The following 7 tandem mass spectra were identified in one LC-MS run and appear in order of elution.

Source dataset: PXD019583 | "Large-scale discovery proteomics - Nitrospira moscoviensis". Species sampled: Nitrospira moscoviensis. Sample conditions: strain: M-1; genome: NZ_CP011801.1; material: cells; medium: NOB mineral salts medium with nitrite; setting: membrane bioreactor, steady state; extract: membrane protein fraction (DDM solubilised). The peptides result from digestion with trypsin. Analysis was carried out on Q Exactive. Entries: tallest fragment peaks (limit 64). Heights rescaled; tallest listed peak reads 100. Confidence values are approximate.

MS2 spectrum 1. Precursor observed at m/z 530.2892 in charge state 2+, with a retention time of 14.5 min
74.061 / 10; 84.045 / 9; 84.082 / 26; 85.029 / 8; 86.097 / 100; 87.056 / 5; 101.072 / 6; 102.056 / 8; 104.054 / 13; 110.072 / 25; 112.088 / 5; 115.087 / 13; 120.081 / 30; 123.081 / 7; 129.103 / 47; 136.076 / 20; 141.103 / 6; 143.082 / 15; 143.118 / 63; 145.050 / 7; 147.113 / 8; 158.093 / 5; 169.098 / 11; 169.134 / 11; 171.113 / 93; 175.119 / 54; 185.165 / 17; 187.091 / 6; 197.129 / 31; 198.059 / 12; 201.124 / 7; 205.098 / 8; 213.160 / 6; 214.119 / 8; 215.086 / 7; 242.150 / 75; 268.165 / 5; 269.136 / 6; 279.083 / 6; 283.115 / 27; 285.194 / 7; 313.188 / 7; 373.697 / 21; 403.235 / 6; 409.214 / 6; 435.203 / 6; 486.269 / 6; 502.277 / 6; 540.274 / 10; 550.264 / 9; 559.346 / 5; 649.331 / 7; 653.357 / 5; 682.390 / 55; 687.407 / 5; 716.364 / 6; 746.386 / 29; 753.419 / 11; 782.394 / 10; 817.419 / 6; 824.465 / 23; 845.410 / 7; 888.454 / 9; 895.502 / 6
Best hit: VAAAPVM[Oxidation]LDR isolated at M+1 (high)
Mods: oxidation on M7
Chemical formula: C45H79N13O14S
Source protein: Arginine biosynthesis bifunctional protein ArgJ (argJ, A0A0K2GBD1)
Position in protein: 51-60
Neutral mass: 1058.564 Da (M+1 peak)
Order taken from the database: V1-A2, L8-D9
Peak identities:
- imm. L/I, 86.097
- imm. M, 104.054
- imm. R-NH3, 112.088
- int(AA-CO), 115.087
- int(AP-CO), 141.103
- int(AA), 143.082
- a(2), 143.118
- y(1)-NH3, 158.093
- int(AP), 169.098
- int(PV-CO), 169.134
- b(2), 171.113
- y(1), 175.119
- int(PV), 197.129
- int(AAA), 214.119
- b(3), 242.150
- int(APV), 268.165
- a(4), 285.194
- b(4), 313.188
- y(6)++, 373.697
- y(3), 403.235
- y(7)++, 409.214
- y(4)-CH4SO, 486.269
- y(4), 550.264
- y(5), 649.331
- y(6)-CH4SO, 682.390
- y(6), 746.386
- y(7), 817.419
- y(8)-CH4SO, 824.465
- y(8), 888.454
- y(9)-CH4SO, 895.502

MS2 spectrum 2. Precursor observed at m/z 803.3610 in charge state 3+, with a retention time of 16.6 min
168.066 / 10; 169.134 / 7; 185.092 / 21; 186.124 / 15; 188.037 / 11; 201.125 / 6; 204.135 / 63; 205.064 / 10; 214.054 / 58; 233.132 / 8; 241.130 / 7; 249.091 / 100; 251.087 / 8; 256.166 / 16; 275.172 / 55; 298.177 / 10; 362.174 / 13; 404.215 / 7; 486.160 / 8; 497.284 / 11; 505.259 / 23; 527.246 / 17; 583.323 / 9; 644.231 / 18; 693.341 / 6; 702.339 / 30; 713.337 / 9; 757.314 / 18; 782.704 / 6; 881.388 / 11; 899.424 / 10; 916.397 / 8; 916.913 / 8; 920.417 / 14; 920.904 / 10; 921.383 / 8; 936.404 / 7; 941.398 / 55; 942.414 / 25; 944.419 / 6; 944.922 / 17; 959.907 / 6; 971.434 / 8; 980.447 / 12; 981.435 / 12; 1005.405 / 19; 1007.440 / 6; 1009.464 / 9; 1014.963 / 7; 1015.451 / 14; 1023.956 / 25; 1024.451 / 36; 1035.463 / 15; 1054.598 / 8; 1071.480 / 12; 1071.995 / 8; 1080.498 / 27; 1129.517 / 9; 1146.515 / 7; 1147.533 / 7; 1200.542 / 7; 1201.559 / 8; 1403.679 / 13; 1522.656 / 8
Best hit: TM[Oxidation]ISAGGYADTRPVESNDTEAGK with a sodium ion in place of a proton (+21.982 Da); the site is not settled (fairly high)
Source protein: OmpA-like domain-containing protein (NITMOv2_2507, A0A0K2GD97)
Position in protein: 468-490
Neutral mass: 2407.061 Da
Peak identities:
- b(2)-CH4SO, 185.092
- y(2)-H2O, 186.124
- int(IS), 201.125
- y(2), 204.135
- b(2), 249.091
- y(3), 275.172
- b(3)-CH4SO, 298.177
- b(3), 362.174
- y(4), 404.215
- y(5), 505.259
- int(PVESN), 527.246
- y(13)-H2O++, 693.341
- y(13)++, 702.339
- y(17)++, 916.397
- y(18)-NH3++, 936.404
- b(10)-CH4SO, 941.398
- y(18)++, 944.922
- y(19)-H2O++, 971.434
- y(19)++, 980.447
- b(10), 1005.405
- y(20)-H2O++, 1014.963
- y(20)-NH3++, 1015.451
- y(20)++, 1023.956
- y(20)++ isotope, 1024.451
- y(21)-H2O++, 1071.480
- y(21)-NH3++, 1071.995
- y(21)++, 1080.498
- y(11)-NH3, 1129.517
- y(11), 1146.515
- y(13), 1403.679
- y(14)-H2O, 1522.656

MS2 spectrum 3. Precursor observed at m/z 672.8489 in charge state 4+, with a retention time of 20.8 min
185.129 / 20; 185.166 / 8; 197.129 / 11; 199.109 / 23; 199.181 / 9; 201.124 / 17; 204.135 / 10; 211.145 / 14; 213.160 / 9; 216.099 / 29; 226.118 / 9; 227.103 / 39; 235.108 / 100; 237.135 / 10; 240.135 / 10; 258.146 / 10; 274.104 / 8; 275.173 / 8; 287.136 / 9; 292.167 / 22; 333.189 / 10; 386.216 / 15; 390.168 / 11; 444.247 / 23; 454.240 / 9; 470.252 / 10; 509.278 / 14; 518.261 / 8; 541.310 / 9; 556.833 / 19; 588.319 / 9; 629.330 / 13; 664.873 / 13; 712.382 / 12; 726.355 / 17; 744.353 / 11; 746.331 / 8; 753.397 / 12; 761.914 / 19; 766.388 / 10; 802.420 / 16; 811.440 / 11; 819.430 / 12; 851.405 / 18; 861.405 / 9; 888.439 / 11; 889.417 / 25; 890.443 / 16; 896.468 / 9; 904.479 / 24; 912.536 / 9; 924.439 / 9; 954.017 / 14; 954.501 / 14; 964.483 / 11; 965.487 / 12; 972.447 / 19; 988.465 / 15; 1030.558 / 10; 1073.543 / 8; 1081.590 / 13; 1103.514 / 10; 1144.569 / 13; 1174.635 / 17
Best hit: DFPEYKVAVDGHTDNRPIRSELK isolated at M+2 (fairly high)
Mods: none
Chemical formula: C118H184N34O38
Source protein: Putative Outer membrane protein, OmpA/MotB family (NITMOv2_0198, A0A0K2G6R5)
Position in protein: 332-354
Neutral mass: 2687.366 Da (M+2 peak)
Order taken from the database: D1-K6, A8-V9, G11-H12, T13-D14, N15-K23
Peak identities:
- a(2), 235.108
- int(PEY), 390.168
- int(PEYK), 518.261
- y(9)++, 556.833
- y(11)++, 664.873
- y(13)-NH3++, 753.397
- y(13)++, 761.914
- y(14)++, 819.430
- y(16)++, 904.479
- y(17)++, 954.017

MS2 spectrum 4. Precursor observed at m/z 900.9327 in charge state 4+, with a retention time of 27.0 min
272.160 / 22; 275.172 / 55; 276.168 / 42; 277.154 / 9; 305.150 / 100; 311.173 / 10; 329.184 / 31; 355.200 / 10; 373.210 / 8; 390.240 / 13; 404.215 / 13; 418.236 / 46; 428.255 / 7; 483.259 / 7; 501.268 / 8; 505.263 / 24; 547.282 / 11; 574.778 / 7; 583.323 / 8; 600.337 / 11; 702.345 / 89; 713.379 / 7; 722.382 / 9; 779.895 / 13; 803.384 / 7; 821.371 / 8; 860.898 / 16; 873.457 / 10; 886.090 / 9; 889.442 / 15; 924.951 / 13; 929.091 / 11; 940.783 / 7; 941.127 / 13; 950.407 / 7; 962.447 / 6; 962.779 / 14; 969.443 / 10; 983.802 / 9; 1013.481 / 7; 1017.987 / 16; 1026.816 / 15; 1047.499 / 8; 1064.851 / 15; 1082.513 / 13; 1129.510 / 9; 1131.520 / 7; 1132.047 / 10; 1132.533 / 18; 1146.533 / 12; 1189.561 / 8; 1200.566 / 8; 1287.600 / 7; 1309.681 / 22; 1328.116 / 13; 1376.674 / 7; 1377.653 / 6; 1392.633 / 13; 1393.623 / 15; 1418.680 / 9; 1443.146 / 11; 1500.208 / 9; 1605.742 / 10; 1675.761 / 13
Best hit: TAVTQVLTEGGYDVEWKDEQTVHTGYREETR isolated at M+3 (high)
Mods: none
Chemical formula: C155H237N43O56
Source protein: Lipoprotein (NITMOv2_1165, A0A0K2G9E7)
Position in protein: 42-72
Neutral mass: 3599.702 Da (M+3 peak)
Order taken from the database: T1-V3, G10-Y12, E19-V22, H23-E29, T30-R31
Peak identities:
- b(3), 272.160
- y(2), 276.168
- int(VTQ-H2O), 311.173
- int(VTQ), 329.184
- b(4)-H2O, 355.200
- b(4), 373.210
- int(VTQV), 428.255
- b(5)-H2O, 483.259
- b(5), 501.268
- y(9)++, 574.778
- b(6), 600.337
- y(13)++, 803.384
- y(14)++, 860.898
- y(15)++, 924.951
- y(24)+++, 962.447
- y(24)+++ isotope, 962.779
- y(16)++, 1017.987
- y(17)++, 1082.513
- y(9)-NH3, 1131.520
- y(18)++, 1132.047
- y(9)-NH3 isotope, 1132.533
- y(19)++, 1189.561
- y(22)++, 1328.116
- y(23)++, 1392.633
- y(24)++, 1443.146

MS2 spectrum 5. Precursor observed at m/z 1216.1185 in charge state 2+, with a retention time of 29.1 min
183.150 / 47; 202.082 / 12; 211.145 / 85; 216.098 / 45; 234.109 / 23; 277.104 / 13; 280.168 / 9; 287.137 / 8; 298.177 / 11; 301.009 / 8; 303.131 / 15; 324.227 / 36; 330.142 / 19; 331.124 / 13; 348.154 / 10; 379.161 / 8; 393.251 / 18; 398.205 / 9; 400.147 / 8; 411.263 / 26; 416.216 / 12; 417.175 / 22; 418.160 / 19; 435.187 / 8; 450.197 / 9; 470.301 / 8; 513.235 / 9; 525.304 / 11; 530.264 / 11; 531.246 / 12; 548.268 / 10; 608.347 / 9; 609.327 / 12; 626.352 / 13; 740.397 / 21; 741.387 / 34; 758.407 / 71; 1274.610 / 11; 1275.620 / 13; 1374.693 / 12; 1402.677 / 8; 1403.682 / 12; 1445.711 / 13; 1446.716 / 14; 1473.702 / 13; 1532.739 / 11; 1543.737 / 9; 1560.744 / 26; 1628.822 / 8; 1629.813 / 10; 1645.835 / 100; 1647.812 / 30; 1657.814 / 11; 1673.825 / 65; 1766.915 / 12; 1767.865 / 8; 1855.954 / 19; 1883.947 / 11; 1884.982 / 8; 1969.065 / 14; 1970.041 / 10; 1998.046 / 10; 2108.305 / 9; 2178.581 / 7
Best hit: YTNANTPDRLQQASLPLLSNTN (high)
Mods: none
Chemical formula: C103H167N31O37
Source protein: Chymotrypsinogen A (P00766)
Position in protein: 146-167
Neutral mass: 2430.222 Da
Order taken from the database: Y1-N3, N5-T6, P7-Q11, P16-L17, T21-N22
Peak identities:
- int(LP-CO), 183.150
- int(SN), 202.082
- int(LP), 211.145
- y(2)-H2O, 216.098
- y(2), 234.109
- int(SLP-H2O), 280.168
- int(TNA), 287.137
- int(SLP), 298.177
- int(SNT), 303.131
- int(LPL), 324.227
- y(3)-H2O, 330.142
- y(3)-NH3, 331.124
- y(3), 348.154
- b(3), 379.161
- int(SLPL), 411.263
- int(LSNT), 416.216
- y(4)-H2O, 417.175
- y(4)-NH3, 418.160
- y(4), 435.187
- b(4), 450.197
- int(PLLSN), 525.304
- y(5)-H2O, 530.264
- y(5)-NH3, 531.246
- y(5), 548.268
- int(PLLSNT), 626.352
- y(7)-H2O, 740.397
- y(7)-NH3, 741.387
- y(7), 758.407
- b(11), 1274.610
- b(11) isotope, 1275.620
- b(12), 1402.677
- b(12) isotope, 1403.682
- a(13), 1445.711
- a(13) isotope, 1446.716
- b(13), 1473.702
- a(14), 1532.739
- b(14)-NH3, 1543.737
- b(14), 1560.744
- a(15), 1645.835
- b(15), 1673.825
- y(16), 1766.915
- b(17), 1883.947

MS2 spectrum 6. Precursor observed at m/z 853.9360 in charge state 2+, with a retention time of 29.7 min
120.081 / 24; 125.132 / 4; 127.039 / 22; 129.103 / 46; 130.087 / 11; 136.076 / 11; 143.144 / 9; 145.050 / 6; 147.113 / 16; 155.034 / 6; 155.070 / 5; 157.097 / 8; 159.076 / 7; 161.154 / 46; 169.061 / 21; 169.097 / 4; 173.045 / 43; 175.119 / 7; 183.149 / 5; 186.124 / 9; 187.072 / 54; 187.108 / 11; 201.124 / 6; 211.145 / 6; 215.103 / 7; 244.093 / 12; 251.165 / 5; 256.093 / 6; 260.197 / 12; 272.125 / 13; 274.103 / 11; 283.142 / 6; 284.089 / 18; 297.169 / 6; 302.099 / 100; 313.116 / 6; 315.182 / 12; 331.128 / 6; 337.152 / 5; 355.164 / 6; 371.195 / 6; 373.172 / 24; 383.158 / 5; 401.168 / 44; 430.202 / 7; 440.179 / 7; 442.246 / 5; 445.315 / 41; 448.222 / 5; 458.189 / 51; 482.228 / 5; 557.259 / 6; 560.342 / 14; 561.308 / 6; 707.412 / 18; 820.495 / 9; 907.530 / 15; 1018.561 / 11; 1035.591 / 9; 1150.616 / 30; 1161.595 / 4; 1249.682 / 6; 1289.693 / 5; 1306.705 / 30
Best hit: [Formyl]-SADVGVDQSLFDGKLK (fairly high)
Mods: formylation on the N-terminus
Chemical formula: C74H119N19O27
Source protein: Putative Vitamin B12 transporter BtuB (NITMOv2_1830, A0A0K2GBC1)
Position in protein: 481-496
Neutral mass: 1705.857 Da
Order taken from the database: S1-A2, G13-K14
Peak identities:
- imm. F, 120.081
- y(1)-H2O, 129.103
- y(1)-NH3, 130.087
- y(1), 147.113
- int(VG), 157.097
- a(2), 159.076
- b(2)-H2O, 169.061
- int(GK), 186.124
- b(2), 187.072
- int(DV-CO), 187.108
- int(SL), 201.124
- int(DV), 215.103
- int(DQ), 244.093
- y(2), 260.197
- int(DVG), 272.125
- a(3), 274.103
- b(3)-H2O, 284.089
- b(3), 302.099
- int(DQS-H2O), 313.116
- int(DQS), 331.128
- int(DVGV), 371.195
- a(4), 373.172
- b(4)-H2O, 383.158
- b(4), 401.168
- b(5)-H2O, 440.179
- y(4), 445.315
- int(FDGK), 448.222
- b(5), 458.189
- b(6), 557.259
- y(5), 560.342
- y(6), 707.412
- y(7), 820.495
- y(8), 907.530
- y(9)-NH3, 1018.561
- y(9), 1035.591
- y(10), 1150.616
- y(11), 1249.682
- y(12), 1306.705

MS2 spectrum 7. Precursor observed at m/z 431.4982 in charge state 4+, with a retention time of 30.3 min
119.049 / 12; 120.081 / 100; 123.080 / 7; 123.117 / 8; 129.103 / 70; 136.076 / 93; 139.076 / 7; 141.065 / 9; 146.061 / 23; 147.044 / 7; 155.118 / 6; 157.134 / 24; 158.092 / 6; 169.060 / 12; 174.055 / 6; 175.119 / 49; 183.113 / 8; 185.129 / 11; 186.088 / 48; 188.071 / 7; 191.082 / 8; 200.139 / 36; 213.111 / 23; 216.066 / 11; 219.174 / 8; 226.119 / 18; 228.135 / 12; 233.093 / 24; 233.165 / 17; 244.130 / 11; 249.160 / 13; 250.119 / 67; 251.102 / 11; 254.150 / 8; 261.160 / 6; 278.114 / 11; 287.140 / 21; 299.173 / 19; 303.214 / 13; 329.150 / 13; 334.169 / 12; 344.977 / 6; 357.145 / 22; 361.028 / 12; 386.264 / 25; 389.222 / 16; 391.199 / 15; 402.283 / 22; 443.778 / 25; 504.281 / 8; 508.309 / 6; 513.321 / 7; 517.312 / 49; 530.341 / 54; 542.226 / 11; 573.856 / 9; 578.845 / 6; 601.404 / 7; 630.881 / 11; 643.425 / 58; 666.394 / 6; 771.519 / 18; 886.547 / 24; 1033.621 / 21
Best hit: NYLANIFDKLQVKR isolated at M+1 (high)
Mods: none
Chemical formula: C79H128N22O21
Source protein: Transcriptional regulatory protein DevR (DosR) (devR, A0A0K2G7Q0)
Position in protein: 190-203
Neutral mass: 1721.964 Da (M+1 peak)
Order taken from the database: N1-Y2
Peak identities:
- imm. F, 120.081
- imm. Y, 136.076
- int(LA-CO), 157.134
- y(1)-NH3, 158.092
- y(1), 175.119
- int(LA), 185.129
- int(AN), 186.088
- int(NI-CO), 200.139
- int(NI), 228.135
- int(IF-CO), 233.165
- int(DK), 244.130
- a(2), 250.119
- int(IF), 261.160
- b(2), 278.114
- int(LAN), 299.173
- y(2), 303.214
- y(6)++, 386.264
- b(3), 391.199
- y(3), 402.283
- y(7)++, 443.778
- int(IFDK), 504.281
- y(8)-H2O++, 508.309
- y(8)++, 517.312
- y(4), 530.341
- y(9)++, 573.856
- y(10)++, 630.881
- y(5), 643.425
- y(11)++, 666.394
- y(6), 771.519
- y(7), 886.547
- y(8), 1033.621